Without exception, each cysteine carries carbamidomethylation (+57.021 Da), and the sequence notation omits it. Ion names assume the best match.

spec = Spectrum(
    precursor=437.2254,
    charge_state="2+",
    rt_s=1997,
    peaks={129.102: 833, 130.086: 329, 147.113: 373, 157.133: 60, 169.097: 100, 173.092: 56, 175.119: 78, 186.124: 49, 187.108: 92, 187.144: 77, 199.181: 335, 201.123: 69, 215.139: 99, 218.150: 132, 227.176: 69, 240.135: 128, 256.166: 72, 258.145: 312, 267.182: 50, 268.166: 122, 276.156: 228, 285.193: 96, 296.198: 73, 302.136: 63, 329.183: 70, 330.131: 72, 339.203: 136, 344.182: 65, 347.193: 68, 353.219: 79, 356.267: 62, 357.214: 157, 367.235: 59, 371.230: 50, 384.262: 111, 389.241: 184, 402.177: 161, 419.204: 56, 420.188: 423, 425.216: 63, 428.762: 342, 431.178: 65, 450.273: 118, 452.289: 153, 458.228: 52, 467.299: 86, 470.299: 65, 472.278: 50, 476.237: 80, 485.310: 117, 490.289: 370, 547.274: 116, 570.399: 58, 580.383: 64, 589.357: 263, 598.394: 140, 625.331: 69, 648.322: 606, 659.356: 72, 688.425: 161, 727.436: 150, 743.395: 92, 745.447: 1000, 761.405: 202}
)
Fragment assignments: -
Suggested sequence: unidentified
Precursor neutral mass: 872.436 Da

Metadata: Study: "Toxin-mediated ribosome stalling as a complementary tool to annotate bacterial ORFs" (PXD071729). Sample origin: Mycobacterium tuberculosis H37Rv. The protease here was trypsin. Spectra from Orbitrap Eclipse.